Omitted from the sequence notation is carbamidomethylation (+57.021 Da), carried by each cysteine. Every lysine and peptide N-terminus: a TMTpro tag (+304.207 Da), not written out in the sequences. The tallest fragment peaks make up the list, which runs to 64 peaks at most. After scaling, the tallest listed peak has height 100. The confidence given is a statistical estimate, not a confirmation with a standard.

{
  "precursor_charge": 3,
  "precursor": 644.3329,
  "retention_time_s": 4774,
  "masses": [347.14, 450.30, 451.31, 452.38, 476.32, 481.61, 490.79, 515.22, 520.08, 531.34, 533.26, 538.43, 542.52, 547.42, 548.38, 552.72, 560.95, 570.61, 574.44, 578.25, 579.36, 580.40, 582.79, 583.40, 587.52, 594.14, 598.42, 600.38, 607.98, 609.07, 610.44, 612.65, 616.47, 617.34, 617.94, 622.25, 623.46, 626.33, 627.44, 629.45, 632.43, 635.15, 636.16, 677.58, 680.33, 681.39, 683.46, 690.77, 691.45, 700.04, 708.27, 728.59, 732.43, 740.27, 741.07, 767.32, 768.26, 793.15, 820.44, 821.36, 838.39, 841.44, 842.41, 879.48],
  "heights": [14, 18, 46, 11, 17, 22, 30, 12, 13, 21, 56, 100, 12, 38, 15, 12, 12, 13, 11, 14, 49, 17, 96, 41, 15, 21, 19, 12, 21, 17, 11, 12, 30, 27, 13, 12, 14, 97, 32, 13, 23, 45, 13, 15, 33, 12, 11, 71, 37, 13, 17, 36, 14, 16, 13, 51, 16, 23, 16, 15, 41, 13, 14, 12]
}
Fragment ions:
y3	347.14
y4 or y9^2	476.32
y5	533.26
b7-H2O^2	538.43
b7^2	547.42
b8^2	582.79
y11^2	600.38
b9^2	626.33
y6	680.33
y6 13C	681.39
b10^2	700.04
b11^2	728.59
b4	732.43
y7	767.32
y7 13C	768.26
b12^2	793.15
y8	838.39
b5	879.48
First choice: ALDQFTLASFGEGDR (0.90)
Chemical formula: C79[13C]7H132N20[15N]2O28; Monoisotopic mass: 1929.9757 Da; Explained intensity: 42%; Bond coverage: 8 of 14; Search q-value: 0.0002; Taxon: Homo sapiens; Observed mass: 1929.977 Da; Stretches of unproven order: A1-Q4, T6-L7, G13-R15

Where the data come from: The sample material stems from Homo sapiens. The study tested whether extending the post-mortem interval from 12 to 18 hours changes transcript and protein abundance in human donor retinas. Paired eyes from 7 donors were used: the right eye retina was preserved at 12 hours and the left eye at 18 hours. Proteins were measured by TMTpro 16-plex quantitative proteomics, with all samples in one multiplex split into high-pH fractions. Recorded for this sample: material: retina (macular punch inferior to fovea); mixed in multiplex: post-mortem interval 12 h and 18 h, 7 donors; fraction: high pH fraction 27% acetonitrile. Digestion was done with trypsin. Peptides were fragmented with CID and the spectra were recorded on Orbitrap Eclipse. MS2 resolution: low (0.5 m/z tolerance).